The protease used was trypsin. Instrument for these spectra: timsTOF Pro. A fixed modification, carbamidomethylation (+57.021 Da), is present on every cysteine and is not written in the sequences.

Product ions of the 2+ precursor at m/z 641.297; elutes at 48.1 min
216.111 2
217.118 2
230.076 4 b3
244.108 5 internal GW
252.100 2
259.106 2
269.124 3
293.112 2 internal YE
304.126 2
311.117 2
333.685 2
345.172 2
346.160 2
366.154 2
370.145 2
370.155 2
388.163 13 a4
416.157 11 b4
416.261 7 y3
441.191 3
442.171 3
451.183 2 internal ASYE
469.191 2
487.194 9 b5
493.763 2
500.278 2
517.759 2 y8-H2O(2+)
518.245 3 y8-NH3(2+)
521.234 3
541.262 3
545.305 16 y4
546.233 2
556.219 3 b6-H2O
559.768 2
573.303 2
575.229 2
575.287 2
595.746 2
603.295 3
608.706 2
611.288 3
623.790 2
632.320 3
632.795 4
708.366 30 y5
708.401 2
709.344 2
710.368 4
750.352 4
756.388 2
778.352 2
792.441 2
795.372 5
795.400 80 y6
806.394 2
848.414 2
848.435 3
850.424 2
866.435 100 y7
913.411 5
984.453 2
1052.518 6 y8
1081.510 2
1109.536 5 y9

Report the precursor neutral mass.
1280.579 Da, found by subtracting 1.00728 from the m/z and multiplying the difference by 2.

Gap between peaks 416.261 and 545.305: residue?
Gap: 129.044 | Match: glutamate (E) | Residue mass: 129.043

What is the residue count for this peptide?
It contains 11 residues.

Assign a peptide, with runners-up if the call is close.
#1 DGGWASYELQR - confident, 99%

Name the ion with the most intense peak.
The ion y7 accounts for m/z 866.435: the last 7 residues (ASYELQR), charge 1+.

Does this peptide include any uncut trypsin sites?
No, none.

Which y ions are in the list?
y3, y4, y5, y6, y7, y8 and y9.

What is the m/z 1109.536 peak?
The ion observed at m/z 1109.536 is y9. It represents the last 9 residues (GWASYELQR), charge 1+.